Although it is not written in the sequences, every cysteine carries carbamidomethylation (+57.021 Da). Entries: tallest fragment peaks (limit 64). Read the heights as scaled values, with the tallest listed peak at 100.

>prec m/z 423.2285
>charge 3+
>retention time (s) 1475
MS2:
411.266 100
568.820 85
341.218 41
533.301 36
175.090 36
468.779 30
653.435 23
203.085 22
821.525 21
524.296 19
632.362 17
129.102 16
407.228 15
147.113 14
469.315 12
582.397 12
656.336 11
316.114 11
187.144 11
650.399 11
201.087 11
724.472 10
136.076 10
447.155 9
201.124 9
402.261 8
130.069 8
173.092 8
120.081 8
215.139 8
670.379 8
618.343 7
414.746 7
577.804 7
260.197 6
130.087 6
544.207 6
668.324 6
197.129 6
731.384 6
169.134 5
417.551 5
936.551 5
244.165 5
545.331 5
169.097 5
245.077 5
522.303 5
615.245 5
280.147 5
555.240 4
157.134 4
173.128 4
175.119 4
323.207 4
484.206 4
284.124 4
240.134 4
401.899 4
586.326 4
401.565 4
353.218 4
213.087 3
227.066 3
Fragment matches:
- 147.113: y1 +K
- 244.165: y2 +P
- 341.218: y3 +P
- 469.315: y4 +K
- 582.397: y5 +L
- 653.435: y6 +A
- 724.472: y7 +A
- 821.525: y8 +P
- 411.266: y8²⁺
- 936.551: y9 +D
- 468.779: y9²⁺
- 533.301: y10²⁺ +E
- 568.820: y11²⁺ +A
- 203.085: b2 +MA
- 447.155: b4 +ED
- 544.207: b5 +P
- 615.245: b6 +A
- 129.102: y1-H2O
- 130.087: y1-NH3
- 323.207: y3-H2O
- 524.296: y10-H2O²⁺
- 175.090: a2
- 417.551: precursor-NH3³⁺
- 169.097: int PA
- 173.092: int AE-CO
- 201.087: int AE
- 213.087: int DP
- 227.066: int ED-H2O
- 240.134: int PAA
- 245.077: int ED
- 284.124: int DPA
- 316.114: int AED
- 353.218: int PAAL
Plausible peptides: {"MAEDPAALKPPK": "99%"}
Elemental formula: C56H94N14O17S
Calculated mass: 1266.6642 Da
Share of listed intensity explained: 73%
Order not shown by the fragments: none

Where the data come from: Experimental condition: run type: standard. Fragmentation used: HCD. These are synthetic peptides, not a digest.